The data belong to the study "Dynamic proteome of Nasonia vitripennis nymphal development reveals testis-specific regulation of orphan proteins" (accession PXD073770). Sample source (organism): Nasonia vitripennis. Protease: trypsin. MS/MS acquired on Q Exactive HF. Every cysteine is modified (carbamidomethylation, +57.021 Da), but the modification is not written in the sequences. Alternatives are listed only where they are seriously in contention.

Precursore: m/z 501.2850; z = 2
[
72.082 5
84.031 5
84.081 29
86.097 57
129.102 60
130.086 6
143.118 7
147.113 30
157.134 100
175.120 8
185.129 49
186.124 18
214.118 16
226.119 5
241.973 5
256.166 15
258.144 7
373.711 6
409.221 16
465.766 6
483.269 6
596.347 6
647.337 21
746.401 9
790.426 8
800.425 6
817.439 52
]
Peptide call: AIAVEENKK
Match confidence: almost certain, 99%
PTMs: none
Theoretical neutral mass: 1000.5553 Da
Error: +0.1 ppm
Cleavages seen: 5 of 8
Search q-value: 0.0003
Organism: Nasonia vitripennis
Order not fixed by the main ion series: E5-K8
Explained peaks: 72.082 imm. V, 84.081 imm. K-NH3, 86.097 imm. L/I, 129.102 y1-H2O, 130.086 y1-NH3, 147.113 y1, 157.134 a2, 185.129 b2, 256.166 b3, 373.711 y6 2+, 409.221 y7 2+, 465.766 y8 2+, 647.337 y5, 746.401 y6, 800.425 y7-NH3, 817.439 y7